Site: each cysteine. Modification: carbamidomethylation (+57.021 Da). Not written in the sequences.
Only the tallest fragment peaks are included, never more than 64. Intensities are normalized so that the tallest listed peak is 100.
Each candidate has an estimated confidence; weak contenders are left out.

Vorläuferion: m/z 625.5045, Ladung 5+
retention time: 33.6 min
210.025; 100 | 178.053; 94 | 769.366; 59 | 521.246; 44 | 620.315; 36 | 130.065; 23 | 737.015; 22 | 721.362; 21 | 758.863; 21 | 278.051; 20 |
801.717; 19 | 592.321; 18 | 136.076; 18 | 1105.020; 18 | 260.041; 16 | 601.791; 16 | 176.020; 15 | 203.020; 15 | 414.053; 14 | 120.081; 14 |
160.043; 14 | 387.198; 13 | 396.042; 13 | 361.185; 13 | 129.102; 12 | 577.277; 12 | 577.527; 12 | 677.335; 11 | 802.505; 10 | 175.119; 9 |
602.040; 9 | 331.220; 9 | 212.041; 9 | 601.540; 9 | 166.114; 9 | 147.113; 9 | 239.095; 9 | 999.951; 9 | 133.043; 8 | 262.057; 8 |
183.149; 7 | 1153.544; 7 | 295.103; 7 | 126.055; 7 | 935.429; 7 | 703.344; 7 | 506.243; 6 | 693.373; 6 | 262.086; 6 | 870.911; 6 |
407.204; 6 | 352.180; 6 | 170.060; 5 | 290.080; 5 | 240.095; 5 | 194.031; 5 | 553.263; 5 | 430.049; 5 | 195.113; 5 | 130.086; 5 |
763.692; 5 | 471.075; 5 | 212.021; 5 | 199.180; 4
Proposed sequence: RSYNVTPPPIEESHPYYQEIYNDRR (prob. 99%)
Formula: C139H203N39O44 | Precursor error: +0.5 ppm | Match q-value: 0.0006 | Protein match: Bisphosphoglycerate mutase (BPGM, P07738) | Residues: 117-141 | Species: Homo sapiens | Neutral mass: 3122.486 Da | Order not shown by the fragments: R1-Y3, P9-I10, S13-H14, P15-D23
Marked peaks: 175.119: y(1); 331.220: y(2); 166.114: y(2)(2+); 758.863: y(11)(2+); 506.243: y(11)(3+); 870.911: y(13)(2+); 935.429: y(14)(2+); 999.951: y(15)(2+); 1105.020: y(17)(2+); 737.015: y(17)(3+); 1153.544: y(18)(2+); 769.366: y(18)(3+); 801.717: y(19)(3+); 407.204: b(3); 521.246: b(4); 620.315: b(5); 721.362: b(6); 361.185: b(6)(2+); 352.180: b(6)-H2O(2+); 592.321: a(5); 693.373: a(6); 136.076: Y immonium

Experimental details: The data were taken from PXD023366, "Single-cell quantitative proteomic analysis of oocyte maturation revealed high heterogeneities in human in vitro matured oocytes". The sample analysed here came from Homo sapiens. Digested with trypsin. Mass spectrometer Q Exactive HF, fragmentation HCD.